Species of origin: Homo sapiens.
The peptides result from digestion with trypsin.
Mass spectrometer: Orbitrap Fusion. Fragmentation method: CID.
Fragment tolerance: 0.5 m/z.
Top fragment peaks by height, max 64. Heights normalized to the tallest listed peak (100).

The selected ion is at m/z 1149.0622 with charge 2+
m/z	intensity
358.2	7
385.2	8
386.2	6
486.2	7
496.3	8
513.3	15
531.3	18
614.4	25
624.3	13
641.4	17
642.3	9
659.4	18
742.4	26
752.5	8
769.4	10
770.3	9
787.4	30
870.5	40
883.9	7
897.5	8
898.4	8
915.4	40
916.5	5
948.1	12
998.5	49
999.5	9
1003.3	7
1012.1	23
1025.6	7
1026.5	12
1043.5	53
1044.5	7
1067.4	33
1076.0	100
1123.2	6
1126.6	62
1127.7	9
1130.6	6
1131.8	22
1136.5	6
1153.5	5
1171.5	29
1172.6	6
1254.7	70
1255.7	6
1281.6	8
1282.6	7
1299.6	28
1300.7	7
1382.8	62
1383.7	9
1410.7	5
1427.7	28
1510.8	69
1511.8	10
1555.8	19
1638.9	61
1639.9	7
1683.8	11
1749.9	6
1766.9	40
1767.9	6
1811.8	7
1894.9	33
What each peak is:
mz,ion
531.3,y4
659.4,y5
787.4,y6
915.4,y7
1043.5,y8
1171.5,y9
1299.6,y10
1427.7,y11
1555.8,y12
1683.8,y13
1811.8,y14
358.2,b1
486.2,b2
614.4,b3
742.4,b4
870.5,b5
998.5,b6
1126.6,b7
1254.7,b8
1382.8,b9
1510.8,b10
1638.9,b11
1766.9,b12
1894.9,b13
385.2,y3-18
513.3,y4-18
769.4,y6-18
897.5,y7-18
898.4,y7-17
1025.6,y8-18
1026.5,y8-17
1153.5,y9-18
1281.6,y10-18
1410.7,y11-17
1749.9,b12-17
641.4,y5-18 or y10-18(2+)
916.5,y7 13C
999.5,b6 13C
1044.5,y8 13C
1127.7,b7 13C
1172.6,y9 13C
1255.7,b8 13C
1300.7,y10 13C
1383.7,b9 13C
1511.8,b10 13C
1639.9,b11 13C
1767.9,b12 13C
Peptide: (tmt)-QQQQQQQQQQQQQQQQ
Match confidence: 99%
Modifications: a TMT 6/10/11-plex tag on the N-terminus
Formula: C88[13C]4H150N33[15N]O35
Precursor mass error: -0.4 ppm
Backbone bonds with an ion: 13 of 15
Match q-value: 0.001
Precursor neutral mass: 2296.110 Da
Termini: one end was not made by the enzyme
Order not fixed by the main ion series: none